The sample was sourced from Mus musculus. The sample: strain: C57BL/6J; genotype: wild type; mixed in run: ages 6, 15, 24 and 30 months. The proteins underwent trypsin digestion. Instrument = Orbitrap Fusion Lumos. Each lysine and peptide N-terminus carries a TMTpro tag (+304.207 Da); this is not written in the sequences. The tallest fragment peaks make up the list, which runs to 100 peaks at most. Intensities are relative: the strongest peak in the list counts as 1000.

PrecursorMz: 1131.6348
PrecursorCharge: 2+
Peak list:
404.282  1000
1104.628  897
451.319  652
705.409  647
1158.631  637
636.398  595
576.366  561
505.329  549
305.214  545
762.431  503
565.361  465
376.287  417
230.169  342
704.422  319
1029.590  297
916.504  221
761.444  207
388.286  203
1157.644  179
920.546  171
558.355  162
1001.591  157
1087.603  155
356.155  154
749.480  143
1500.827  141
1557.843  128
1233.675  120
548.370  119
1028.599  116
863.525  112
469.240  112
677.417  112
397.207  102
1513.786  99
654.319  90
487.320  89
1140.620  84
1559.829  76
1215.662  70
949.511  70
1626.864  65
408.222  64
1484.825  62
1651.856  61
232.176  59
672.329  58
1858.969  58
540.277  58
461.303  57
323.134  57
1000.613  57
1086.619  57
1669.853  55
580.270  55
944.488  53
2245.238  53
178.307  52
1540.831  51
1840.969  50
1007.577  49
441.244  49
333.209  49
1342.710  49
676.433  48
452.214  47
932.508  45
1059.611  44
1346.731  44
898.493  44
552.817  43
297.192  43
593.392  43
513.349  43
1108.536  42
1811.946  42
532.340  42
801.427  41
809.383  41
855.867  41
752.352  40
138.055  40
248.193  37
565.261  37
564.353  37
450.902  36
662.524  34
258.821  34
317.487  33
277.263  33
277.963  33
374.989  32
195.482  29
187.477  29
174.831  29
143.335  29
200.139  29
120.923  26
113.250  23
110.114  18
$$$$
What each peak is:
- y1+, 451.32
- y2+, 565.36
- y3+, 636.40
- y4+, 749.48
- y5+, 863.53
- y6+, 920.55
- y7+, 1007.58
- y8+, 1104.63
- y8++, 552.82
- y9+, 1233.68
- y12+, 1500.83
- y13+, 1557.84
- y16+, 1858.97
- b1+, 404.28
- b2+, 505.33
- b3+, 576.37
- b4+, 705.41
- b5+, 762.43
- b7+, 916.50
- b8+, 1029.59
- b9+, 1158.63
- b11+, 1342.71
- b13+, 1513.79
- b14+, 1626.86
- b16+, 1811.95
- y8-H2O+, 1086.62
- y8-NH3+, 1087.60
- y9-H2O+, 1215.66
- y13-NH3+, 1540.83
- y16-H2O+, 1840.97
- b2-H2O+, 487.32
- b3-H2O+, 558.36
- b7-H2O+, 898.49
- b9-H2O+, 1140.62
- a1+, 376.29
- a3+, 548.37
- a4+, 677.42
- a8+, 1001.59
- PSGN internal, 356.16
- PGLE internal, 397.21
- PSGNI internal, 469.24
- PSGNIA internal, 540.28
- intact tag, 305.21
Interpretation: VTAQ[Deamidated]GPGLEPSGNIANK 99%
Mods: deamidation on Q4; Mass error: +1.7 ppm; Explained intensity: 75%; Bonds covered: 15 of 16; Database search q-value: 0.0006; Precursor neutral mass: 2261.255 Da